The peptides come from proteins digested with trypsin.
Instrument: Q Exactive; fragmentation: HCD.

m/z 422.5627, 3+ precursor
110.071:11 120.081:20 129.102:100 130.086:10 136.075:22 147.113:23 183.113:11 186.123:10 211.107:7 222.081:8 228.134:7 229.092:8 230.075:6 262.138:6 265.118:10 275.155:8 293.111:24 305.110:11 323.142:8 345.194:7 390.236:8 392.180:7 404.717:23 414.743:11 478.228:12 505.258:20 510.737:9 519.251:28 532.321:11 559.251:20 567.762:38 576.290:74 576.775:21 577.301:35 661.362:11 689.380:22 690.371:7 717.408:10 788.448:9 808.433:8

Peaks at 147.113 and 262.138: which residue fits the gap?
Peak-to-peak difference 115.025; matches aspartate (D), residue mass 115.027.

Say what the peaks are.
y1 +K (147.113); y2 +D (262.138); y3 +K (390.236); y4 +D (505.258); y6 +LA (689.380); y6^2 (345.194); y7 +V (788.448); b2 +GK (186.123); b4 +YE (478.228); b5 +V (577.301); y1-H2O (129.102); y1-NH3 (130.086); int(YEV) (392.180); Imm-Y (136.075)

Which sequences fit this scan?
GKYEVLADKDK (prob. 99%)

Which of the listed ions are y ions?
y1, y2, y3, y4, y6 and y7.